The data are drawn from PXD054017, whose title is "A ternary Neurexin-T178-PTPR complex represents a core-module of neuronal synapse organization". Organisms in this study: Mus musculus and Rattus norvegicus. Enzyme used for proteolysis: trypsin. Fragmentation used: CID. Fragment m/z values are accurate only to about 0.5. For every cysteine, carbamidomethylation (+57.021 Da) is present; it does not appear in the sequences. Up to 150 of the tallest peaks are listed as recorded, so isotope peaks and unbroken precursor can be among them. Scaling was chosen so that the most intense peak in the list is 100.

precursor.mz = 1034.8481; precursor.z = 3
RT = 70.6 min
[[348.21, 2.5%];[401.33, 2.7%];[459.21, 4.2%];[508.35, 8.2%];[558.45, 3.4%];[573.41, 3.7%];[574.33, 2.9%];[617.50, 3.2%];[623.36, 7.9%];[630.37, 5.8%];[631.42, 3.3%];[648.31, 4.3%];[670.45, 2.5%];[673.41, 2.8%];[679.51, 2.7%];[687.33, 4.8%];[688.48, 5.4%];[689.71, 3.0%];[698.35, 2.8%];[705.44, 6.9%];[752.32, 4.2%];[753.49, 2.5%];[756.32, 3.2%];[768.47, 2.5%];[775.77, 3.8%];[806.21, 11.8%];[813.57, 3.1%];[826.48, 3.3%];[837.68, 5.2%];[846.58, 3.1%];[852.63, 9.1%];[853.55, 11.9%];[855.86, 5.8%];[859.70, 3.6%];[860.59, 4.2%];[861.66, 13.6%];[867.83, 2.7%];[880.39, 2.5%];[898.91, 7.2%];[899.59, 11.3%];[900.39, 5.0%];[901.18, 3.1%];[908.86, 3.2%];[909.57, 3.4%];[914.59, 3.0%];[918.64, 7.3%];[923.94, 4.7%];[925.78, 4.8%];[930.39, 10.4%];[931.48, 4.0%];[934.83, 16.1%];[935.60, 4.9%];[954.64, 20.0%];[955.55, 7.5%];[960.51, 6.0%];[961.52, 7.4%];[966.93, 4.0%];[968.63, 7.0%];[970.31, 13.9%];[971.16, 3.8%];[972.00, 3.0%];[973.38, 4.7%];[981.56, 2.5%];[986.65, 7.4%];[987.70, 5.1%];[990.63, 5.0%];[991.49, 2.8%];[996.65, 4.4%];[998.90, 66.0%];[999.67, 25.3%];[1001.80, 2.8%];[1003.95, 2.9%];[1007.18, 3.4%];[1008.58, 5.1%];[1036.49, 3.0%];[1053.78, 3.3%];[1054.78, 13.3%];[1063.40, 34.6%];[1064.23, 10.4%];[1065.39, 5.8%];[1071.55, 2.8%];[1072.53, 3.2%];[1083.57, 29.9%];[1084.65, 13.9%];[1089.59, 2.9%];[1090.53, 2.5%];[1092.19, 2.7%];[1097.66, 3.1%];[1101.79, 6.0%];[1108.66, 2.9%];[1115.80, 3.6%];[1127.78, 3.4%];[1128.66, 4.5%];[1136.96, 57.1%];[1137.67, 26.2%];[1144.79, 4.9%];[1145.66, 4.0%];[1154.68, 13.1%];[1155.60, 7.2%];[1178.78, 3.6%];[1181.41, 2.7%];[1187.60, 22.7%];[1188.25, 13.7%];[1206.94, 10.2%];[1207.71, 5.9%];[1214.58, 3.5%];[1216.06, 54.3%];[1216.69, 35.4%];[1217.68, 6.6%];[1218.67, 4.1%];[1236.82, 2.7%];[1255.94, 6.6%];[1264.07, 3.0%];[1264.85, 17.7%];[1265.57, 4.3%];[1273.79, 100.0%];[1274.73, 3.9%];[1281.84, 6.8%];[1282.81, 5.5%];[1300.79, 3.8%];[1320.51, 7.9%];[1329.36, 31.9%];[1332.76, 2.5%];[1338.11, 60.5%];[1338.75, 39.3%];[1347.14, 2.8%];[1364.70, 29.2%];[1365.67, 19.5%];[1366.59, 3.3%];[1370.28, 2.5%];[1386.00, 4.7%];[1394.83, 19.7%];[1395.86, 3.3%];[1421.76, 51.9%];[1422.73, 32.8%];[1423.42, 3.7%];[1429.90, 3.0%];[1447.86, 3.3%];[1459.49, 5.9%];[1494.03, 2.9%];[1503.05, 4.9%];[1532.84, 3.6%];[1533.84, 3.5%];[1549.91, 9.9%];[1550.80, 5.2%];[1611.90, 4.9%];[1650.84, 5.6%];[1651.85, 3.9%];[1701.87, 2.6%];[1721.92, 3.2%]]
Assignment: VSEIEDGTFEGAASVSELHLTANQLESIR
Assignment confidence: 0.99
Alternative assignments: none in contention
Monoisotopic mass: 3101.5153 Da
Matched intensity: 30%
Bond coverage: 13 of 28
Protein match: Slit homolog 1 protein (Slit1, Q80TR4)
Species: Mus musculus
Observed mass: 3101.522 Da
Residues whose order the peaks leave open: V1-I4, E5-D6, A13-V15, S16-E17, H19-T21, A22-E26, S27-R29
Ion assignments:
930.39	y8
1281.84	y11
1394.83	y12
806.21	y14++
934.83	y17++
970.31	y18++
998.90	y19++
1063.40	y20++
1136.96	y21++
1187.60	y22++
1216.06	y23++
1338.11	y25++
673.41	b6
1364.70	b26++
1206.94	y23-H2O++ or y23-NH3++
931.48	y8 isotope
1282.81	y11 isotope
1395.86	y12 isotope